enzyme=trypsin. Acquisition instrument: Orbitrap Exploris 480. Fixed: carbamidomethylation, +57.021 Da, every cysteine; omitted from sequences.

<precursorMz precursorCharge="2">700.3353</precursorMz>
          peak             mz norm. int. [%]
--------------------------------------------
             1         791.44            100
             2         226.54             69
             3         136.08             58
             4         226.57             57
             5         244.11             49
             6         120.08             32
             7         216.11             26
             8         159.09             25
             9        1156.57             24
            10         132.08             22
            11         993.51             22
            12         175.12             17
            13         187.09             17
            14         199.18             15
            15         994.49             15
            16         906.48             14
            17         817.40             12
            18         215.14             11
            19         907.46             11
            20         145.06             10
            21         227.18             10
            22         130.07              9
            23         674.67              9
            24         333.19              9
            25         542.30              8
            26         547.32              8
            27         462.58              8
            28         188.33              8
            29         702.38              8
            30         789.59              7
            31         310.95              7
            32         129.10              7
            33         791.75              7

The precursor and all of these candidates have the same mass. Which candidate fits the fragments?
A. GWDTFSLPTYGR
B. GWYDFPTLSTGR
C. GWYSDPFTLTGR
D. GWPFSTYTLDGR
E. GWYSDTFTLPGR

C
The matched b and y ions number 3 for A, 5 for B, 8 for C, 3 for D and 6 for E.

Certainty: very strong
Peaks accounted for: 120.08 [Imm-F], 136.08 [Imm-Y], 159.09 [Imm-W], 175.12 [y1], 215.14 [internal TL], 216.11 [a2], 244.11 [b2], 333.19 [y3], 547.32 [y5], 791.44 [y7], 906.48 [y8], 993.51 [y9], 1156.57 [y10]